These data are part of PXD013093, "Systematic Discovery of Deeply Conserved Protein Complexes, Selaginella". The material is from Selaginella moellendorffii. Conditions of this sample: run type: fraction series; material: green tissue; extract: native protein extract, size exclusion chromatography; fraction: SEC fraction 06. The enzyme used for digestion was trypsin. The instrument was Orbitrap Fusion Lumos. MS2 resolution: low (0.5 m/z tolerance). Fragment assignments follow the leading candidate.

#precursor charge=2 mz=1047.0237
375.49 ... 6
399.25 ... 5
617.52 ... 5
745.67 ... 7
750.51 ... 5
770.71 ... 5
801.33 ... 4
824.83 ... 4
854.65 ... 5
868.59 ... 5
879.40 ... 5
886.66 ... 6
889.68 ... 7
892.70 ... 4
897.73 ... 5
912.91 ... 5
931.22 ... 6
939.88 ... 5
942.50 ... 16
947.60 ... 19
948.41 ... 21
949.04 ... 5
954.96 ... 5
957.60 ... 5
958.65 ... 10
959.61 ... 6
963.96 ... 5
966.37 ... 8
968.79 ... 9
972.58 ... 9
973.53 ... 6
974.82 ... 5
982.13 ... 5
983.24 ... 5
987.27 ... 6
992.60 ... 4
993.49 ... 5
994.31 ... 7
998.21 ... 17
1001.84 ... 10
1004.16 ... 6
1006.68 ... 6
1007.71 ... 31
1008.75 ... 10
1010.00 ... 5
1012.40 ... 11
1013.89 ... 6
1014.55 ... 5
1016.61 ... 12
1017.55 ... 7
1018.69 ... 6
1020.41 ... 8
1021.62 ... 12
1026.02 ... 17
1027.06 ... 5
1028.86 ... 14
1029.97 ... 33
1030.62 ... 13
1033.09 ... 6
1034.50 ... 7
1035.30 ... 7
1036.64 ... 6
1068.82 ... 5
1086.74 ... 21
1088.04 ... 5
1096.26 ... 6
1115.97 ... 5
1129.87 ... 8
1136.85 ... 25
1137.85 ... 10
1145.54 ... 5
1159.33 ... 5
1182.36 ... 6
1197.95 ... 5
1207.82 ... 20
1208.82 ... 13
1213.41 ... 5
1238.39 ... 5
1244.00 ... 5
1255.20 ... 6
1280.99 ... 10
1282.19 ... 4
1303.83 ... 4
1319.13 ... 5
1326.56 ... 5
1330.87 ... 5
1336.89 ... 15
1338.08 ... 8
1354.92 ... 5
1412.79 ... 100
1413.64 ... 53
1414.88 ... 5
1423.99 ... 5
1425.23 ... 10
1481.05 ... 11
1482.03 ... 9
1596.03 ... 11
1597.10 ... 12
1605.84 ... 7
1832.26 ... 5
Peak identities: 375.49 -> y3; 617.52 -> y5; 745.67 -> y6; 868.59 -> b9-H2O; 886.66 -> b9; 892.70 -> y7; 897.73 -> y16 2+; 957.60 -> b10; 1007.71 -> y8; 1008.75 -> y8 M+1; 1068.82 -> b11-H2O; 1086.74 -> b11; 1136.85 -> y9; 1137.85 -> y9 M+1; 1207.82 -> y10; 1208.82 -> y10 M+1; 1330.87 -> b13-H2O; 1336.89 -> y11; 1338.08 -> y11 M+1; 1423.99 -> y12; 1481.05 -> y13; 1482.03 -> y13 M+1; 1596.03 -> y14; 1597.10 -> y14 M+1; 1605.84 -> b15; 1832.26 -> b17
Candidate peptides:
1. VTVVVDGSEAEDFQELLSR [confident, 99%]
Chemical formula: C90H145N23O34 | Precursor error: +0.2 ppm | Backbone bonds with an ion: 14 of 18 | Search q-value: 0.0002